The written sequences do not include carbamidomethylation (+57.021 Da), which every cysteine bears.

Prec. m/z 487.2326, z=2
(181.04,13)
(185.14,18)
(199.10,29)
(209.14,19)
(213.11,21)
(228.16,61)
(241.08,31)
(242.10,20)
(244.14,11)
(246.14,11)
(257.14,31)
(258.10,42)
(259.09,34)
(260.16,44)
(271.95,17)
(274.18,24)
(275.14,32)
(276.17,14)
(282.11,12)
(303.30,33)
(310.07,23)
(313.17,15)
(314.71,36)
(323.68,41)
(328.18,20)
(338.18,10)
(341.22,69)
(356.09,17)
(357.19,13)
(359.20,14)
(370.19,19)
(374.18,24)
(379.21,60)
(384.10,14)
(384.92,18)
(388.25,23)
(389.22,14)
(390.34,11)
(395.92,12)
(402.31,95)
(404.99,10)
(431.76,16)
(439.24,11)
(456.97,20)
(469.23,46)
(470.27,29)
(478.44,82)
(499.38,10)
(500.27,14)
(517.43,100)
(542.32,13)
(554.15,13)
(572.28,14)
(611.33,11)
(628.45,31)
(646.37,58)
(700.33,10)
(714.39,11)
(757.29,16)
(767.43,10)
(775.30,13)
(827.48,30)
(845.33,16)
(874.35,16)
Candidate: (pyro)-QSEEDVRK
Posterior probability: 99%
PTMs: cyclisation to pyroglutamate on the N-terminus
Formula: C39H64N12O17
Monoisotopic mass: 972.4512 Da
Precursor mass error: -0.6 ppm
Share of listed intensity explained: 37%
Bond coverage: 7 of 7
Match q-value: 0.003
Observed mass: 972.451 Da
Ions assigned:
(181.04,13) b2-H2O
(185.14,18) unassigned
(199.10,29) b2
(209.14,19) unassigned
(213.11,21) unassigned
(228.16,61) unassigned
(241.08,31) unassigned
(242.10,20) unassigned
(244.14,11) unassigned
(246.14,11) unassigned
(257.14,31) unassigned
(258.10,42) unassigned
(259.09,34) unassigned
(260.16,44) unassigned
(271.95,17) unassigned
(274.18,24) unassigned
(275.14,32) unassigned
(276.17,14) unassigned
(282.11,12) unassigned
(303.30,33) y2
(310.07,23) b3-H2O
(313.17,15) unassigned
(314.71,36) unassigned
(323.68,41) y5++
(328.18,20) b3
(338.18,10) unassigned
(341.22,69) unassigned
(356.09,17) unassigned
(357.19,13) unassigned
(359.20,14) unassigned
(370.19,19) unassigned
(374.18,24) unassigned
(379.21,60) unassigned
(384.10,14) unassigned
(384.92,18) unassigned
(388.25,23) y6++
(389.22,14) unassigned
(390.34,11) unassigned
(395.92,12) unassigned
(402.31,95) y3
(404.99,10) unassigned
(431.76,16) y7++
(439.24,11) b4-H2O
(456.97,20) unassigned
(469.23,46) unassigned
(470.27,29) unassigned
(478.44,82) precursor-H2O++
(499.38,10) y4-H2O
(500.27,14) unassigned
(517.43,100) y4
(542.32,13) unassigned
(554.15,13) b5-H2O
(572.28,14) b5
(611.33,11) unassigned
(628.45,31) unassigned
(646.37,58) y5
(700.33,10) unassigned
(714.39,11) unassigned
(757.29,16) unassigned
(767.43,10) unassigned
(775.30,13) y6
(827.48,30) b7
(845.33,16) unassigned
(874.35,16) unassigned

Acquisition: Origin (species): Mus musculus. Recorded for this sample: material: oncogene-expressing (E1A, HRas G12V) mouse embryonic fibroblasts; genotype: control shRNA (Renilla); medium: DMEM with 10% FBS. Digested with trypsin. Which instrument and fragmentation? Orbitrap Eclipse and HCD. Fragment m/z values are accurate only to about 0.5.